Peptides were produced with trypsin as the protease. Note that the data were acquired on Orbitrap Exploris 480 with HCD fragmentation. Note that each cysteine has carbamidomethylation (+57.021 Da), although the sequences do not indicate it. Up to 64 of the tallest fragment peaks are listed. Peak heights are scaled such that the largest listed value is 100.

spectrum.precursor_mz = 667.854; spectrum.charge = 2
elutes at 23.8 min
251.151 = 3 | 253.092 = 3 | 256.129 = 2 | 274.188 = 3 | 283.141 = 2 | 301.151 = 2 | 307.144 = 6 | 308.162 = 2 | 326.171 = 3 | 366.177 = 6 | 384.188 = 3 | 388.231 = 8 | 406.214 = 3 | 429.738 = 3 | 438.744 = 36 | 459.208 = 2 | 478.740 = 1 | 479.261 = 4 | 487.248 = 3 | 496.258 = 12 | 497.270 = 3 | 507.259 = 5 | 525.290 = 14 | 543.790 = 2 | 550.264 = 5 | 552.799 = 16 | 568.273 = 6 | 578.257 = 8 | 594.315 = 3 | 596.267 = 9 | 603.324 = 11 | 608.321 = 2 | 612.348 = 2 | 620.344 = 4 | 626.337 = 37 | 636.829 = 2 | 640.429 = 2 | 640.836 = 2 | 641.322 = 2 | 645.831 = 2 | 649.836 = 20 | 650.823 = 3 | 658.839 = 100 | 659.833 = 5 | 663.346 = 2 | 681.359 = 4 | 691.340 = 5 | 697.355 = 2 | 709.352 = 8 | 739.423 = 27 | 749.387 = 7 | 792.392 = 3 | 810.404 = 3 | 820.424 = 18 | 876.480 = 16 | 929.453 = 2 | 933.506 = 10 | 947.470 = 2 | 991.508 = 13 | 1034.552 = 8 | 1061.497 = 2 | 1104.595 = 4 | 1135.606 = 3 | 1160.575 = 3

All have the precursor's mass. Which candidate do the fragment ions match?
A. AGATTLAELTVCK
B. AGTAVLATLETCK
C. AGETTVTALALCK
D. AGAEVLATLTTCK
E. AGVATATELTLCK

A

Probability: 99%
Fragment assignments: 307.144 is y2; 406.214 is y3; 507.259 is y4; 620.344 is y5; 749.387 is y6; 820.424 is y7; 933.506 is y8; 1034.552 is y9; 1135.606 is y10; 301.151 is b4; 603.324 is y5-17; 283.141 is b4-18; 384.188 is b5-18; 497.270 is b6-18; 697.355 is b8-18